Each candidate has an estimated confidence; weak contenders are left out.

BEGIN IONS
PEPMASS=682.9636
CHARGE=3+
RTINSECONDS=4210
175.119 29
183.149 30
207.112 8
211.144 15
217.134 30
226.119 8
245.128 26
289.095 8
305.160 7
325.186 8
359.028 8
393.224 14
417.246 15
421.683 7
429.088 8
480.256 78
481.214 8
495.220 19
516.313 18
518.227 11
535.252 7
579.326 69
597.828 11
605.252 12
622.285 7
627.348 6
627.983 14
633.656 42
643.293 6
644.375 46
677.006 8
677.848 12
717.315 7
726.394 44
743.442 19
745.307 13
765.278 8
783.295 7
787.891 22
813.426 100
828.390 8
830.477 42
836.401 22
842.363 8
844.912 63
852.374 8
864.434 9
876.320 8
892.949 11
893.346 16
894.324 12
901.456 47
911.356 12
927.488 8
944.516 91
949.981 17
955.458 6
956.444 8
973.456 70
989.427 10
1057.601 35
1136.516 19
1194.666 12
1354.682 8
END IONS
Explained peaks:
| m/z | ion |
|---|---|
| 175.119 | y1 |
| 305.160 | y2-NH3 |
| 393.224 | y3 |
| 480.256 | y4 |
| 518.227 | b4-H2O |
| 579.326 | y5 |
| 605.252 | b5-H2O |
| 726.394 | y6 |
| 783.295 | b6 |
| 813.426 | y7 |
| 893.346 | b7-H2O |
| 894.324 | b7-NH3 |
| 911.356 | b7 |
| 973.456 | y8 |
| 1136.516 | y9 |
Peptide: EDKYSC[Carbamidomethyl]QYC[Carbamidomethyl]SFVSAFR
Match probability: 0.99
Formula: C89H127N23O29S2; Calculated mass: 2045.8611 Da; Error: +3.8 ppm; Intensity explained: 37%; Backbone bonds with an ion: 9 of 15; Protein: Zinc finger protein 462 (ZNF462, Q96JM2); Position in protein: 2022-2037; Taxon: Homo sapiens; Observed mass: 2045.869 Da; Order not fixed by the main ion series: E1-C6, A14-F15
Looks chimeric with: FPLNGYC[Carbamidomethyl]HLNSVQVLER, 3+, precursor 682.68. Ions: b2 245.128, y3 417.246, y4 516.313, y5 644.375, y6 743.442, y7 830.477, b7 852.374, y8 944.516, b8 989.427, y9 1057.601, y10 1194.666, y11 1354.682

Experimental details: The sample was obtained from Homo sapiens. The proteins had been digested by trypsin. How were the ions fragmented? By HCD.